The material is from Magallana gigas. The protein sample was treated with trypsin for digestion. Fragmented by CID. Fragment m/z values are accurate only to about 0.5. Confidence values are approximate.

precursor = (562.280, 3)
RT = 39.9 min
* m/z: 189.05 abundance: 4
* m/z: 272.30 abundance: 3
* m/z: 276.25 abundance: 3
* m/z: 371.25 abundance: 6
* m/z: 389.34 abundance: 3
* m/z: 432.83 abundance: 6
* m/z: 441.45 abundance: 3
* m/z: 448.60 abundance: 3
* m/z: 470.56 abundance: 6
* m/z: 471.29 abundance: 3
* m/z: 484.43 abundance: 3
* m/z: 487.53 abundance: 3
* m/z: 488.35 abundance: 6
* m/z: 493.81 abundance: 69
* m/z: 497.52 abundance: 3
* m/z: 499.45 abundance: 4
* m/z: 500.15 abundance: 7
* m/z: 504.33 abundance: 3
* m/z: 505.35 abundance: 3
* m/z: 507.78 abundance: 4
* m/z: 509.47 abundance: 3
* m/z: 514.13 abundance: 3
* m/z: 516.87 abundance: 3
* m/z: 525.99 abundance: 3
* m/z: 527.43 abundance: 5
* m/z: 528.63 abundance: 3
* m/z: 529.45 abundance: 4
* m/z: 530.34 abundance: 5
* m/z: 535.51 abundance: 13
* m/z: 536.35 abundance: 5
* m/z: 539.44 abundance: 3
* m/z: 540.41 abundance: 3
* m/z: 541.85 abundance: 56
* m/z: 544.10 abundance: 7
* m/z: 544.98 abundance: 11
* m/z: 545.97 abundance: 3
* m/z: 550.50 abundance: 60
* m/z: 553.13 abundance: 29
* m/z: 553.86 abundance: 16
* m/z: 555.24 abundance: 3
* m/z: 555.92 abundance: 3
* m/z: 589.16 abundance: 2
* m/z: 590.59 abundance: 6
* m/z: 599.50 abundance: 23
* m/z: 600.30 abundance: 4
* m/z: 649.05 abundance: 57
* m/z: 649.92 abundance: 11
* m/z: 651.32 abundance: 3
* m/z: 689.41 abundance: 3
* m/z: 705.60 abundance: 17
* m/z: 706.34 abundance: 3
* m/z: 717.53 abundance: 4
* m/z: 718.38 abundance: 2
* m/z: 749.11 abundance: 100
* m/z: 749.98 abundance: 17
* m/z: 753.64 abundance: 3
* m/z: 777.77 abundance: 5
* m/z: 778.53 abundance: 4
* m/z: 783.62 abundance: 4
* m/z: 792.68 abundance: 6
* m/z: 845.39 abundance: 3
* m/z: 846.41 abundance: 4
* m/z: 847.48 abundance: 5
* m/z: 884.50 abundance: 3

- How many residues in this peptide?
  A total of 15 residues.

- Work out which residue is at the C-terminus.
  Arginine (R)

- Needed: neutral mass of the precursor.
  1683.818 Da = 3 × (m/z − 1.00728).

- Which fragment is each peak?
  535.51: y9(2+)
599.50: y10(2+)
649.05: y11(2+)
705.60: y12(2+)
749.11: y13(2+)
189.05: b2
276.25: b3
389.34: b4
488.35: b5
846.41: b8

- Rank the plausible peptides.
  TSSIVQETQGHDNIR
Confidence in the match: 99%
Runners-up: n/a

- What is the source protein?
  Coronin (A0A8W8L228), residues 125 to 139.